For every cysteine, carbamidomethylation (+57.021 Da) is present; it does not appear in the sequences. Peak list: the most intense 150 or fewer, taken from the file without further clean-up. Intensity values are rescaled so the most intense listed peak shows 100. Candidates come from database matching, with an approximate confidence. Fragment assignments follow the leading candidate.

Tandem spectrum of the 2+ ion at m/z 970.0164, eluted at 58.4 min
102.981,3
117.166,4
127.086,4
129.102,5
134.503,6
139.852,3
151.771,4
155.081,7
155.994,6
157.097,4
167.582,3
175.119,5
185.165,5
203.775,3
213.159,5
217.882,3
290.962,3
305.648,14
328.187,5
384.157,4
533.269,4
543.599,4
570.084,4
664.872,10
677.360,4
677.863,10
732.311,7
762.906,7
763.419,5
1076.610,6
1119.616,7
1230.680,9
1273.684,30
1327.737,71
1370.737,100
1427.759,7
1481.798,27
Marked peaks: {"175.12": "y1", "1119.62": "y9", "1273.68": "y11", "1370.74": "y12", "1427.76": "y13", "762.91": "y14++", "213.16": "b2", "328.19": "b3", "677.36": "y12-NH3++", "185.17": "a2", "127.09": "internal PG-CO", "155.08": "internal PG", "533.27": "internal FK(+43.01)DV"}
Possible identities:
1. VLDSPGPPGPITFK(+43.01)DVTR - 0.30
Neutral mass: 1938.018 Da

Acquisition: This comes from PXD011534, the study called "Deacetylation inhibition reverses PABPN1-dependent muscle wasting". Taxon: Mus musculus. Sample conditions: genotype: PABPN1 knockdown (shRNA); extract: acetyl-lysine peptide enrichment. Proteolytic enzyme: trypsin. The measurements were made on Q Exactive.